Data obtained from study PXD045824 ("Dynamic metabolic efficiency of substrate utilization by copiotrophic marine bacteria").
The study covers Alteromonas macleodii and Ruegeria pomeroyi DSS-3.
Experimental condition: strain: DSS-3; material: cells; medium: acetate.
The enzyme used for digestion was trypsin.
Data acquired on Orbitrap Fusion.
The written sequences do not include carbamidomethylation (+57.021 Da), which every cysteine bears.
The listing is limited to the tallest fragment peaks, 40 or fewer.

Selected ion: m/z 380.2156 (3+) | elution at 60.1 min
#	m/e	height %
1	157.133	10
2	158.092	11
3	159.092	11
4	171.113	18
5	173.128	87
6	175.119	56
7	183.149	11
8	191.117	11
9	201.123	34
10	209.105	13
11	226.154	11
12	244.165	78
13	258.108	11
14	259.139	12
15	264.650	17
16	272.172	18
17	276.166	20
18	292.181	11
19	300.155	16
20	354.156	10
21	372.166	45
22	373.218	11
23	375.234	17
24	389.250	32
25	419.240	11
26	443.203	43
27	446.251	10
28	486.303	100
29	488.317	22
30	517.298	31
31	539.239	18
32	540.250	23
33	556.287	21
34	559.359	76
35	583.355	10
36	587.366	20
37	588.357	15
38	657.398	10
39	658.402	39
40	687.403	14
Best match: AYHALPPLTR
Chance of being right: 99%
Mods: none | Precursor error: -4.0 ppm | Matched intensity: 39% | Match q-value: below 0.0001 | Source protein: DNA polymerase I (polA, Q5LLS7) | Residues: 22-31 | Organism: Ruegeria pomeroyi | Precursor neutral mass: 1137.625 Da | Order taken from the database: A1-H3
Peak labels:
* 158.092 = y1-NH3
* 175.119 = y1
* 259.139 = y2-NH3
* 276.166 = y2
* 292.181 = y5++
* 354.156 = b3-H2O
* 372.166 = b3
* 375.234 = y7-H2O++
* 389.250 = y3
* 419.240 = int HALP
* 443.203 = b4
* 486.303 = y4
* 556.287 = b5
* 583.355 = y5